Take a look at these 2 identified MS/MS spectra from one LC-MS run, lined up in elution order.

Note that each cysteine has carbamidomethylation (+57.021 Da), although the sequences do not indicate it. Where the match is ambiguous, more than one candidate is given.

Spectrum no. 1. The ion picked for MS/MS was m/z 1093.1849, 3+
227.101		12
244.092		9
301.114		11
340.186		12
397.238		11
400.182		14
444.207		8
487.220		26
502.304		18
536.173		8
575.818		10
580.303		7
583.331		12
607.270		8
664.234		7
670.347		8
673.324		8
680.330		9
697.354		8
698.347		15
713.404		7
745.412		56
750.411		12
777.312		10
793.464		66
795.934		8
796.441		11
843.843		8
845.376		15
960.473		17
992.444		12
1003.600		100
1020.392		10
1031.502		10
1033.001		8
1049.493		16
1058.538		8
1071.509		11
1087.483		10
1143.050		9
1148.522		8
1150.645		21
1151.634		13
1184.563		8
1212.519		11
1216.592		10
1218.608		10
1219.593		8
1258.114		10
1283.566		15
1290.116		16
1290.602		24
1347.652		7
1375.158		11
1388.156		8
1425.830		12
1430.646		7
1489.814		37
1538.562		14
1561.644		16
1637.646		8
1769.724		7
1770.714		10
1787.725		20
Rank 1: VGAGDQGIM[Oxidation]FGYACDETPELM[Oxidation]PLPISLAHR (90%)
PTMs: oxidation on M9 and oxidation on M21 | Error: +2.3 ppm | Intensity explained: 60% | Backbone bonds with an ion: 12 of 29
Identified fragments:
m/z 583.331: y5
m/z 793.464: y7
m/z 397.238: y7++
m/z 1003.600: y9
m/z 502.304: y9++
m/z 1150.645: y10
m/z 575.818: y10++
m/z 1489.814: y13
m/z 745.412: y13++
m/z 795.934: y14++
m/z 1290.602: y22++
m/z 400.182: b5
m/z 698.347: b8
m/z 845.376: b9
m/z 992.444: b10
m/z 1212.519: b12
m/z 1283.566: b13
m/z 680.330: b8-H2O
m/z 1770.714: b17-H2O
m/z 670.347: a8
m/z 227.101: internal PE
m/z 244.092: internal DQ
m/z 301.114: internal GDQ
m/z 340.186: internal PEL
m/z 487.220: internal PELM[Oxidation]
m/z 697.354: internal PELM[Oxidation]PL
m/z 796.441: y14++ M+1

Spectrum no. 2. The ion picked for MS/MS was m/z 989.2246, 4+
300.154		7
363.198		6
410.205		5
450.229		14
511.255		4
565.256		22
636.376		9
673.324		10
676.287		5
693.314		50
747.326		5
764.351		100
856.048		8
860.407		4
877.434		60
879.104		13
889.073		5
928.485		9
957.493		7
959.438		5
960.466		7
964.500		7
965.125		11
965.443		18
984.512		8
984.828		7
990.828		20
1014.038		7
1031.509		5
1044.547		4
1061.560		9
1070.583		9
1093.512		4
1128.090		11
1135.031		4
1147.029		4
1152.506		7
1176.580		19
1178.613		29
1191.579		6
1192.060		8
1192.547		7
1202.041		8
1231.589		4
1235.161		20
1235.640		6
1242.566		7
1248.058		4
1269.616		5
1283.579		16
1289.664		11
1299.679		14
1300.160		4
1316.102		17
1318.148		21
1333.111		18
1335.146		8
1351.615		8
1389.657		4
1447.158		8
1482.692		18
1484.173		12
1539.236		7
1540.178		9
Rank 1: YVFTSESVTEGHPDKICDQVSDAVLDALLAQDSTSR (90%)
PTMs: only the fixed ones | Error: +1.4 ppm | Intensity explained: 55% | Backbone bonds with an ion: 16 of 35
Identified fragments:
m/z 363.198: y3
m/z 450.229: y4
m/z 565.256: y5
m/z 693.314: y6
m/z 764.351: y7
m/z 877.434: y8
m/z 1061.560: y10
m/z 1176.580: y11
m/z 1289.664: y12
m/z 410.205: b3
m/z 511.255: b4
m/z 1147.029: b20++
m/z 1248.058: b22++
m/z 1283.579: b23++
m/z 856.048: b23+++
m/z 1333.111: b24++
m/z 889.073: b24+++
m/z 1389.657: b25++
m/z 1447.158: b26++
m/z 965.125: b26+++
m/z 1482.692: b27++
m/z 1539.236: b28++
m/z 1231.589: b34+++
m/z 676.287: y6-NH3
m/z 747.326: y7-NH3
m/z 860.407: y8-NH3
m/z 1044.547: y10-NH3
m/z 1300.160: y24-H2O++
m/z 300.154: internal LDA

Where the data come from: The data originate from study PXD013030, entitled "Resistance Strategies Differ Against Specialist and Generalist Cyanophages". Peptides were produced with trypsin as the protease. Spectra were recorded on Q Exactive using HCD fragmentation.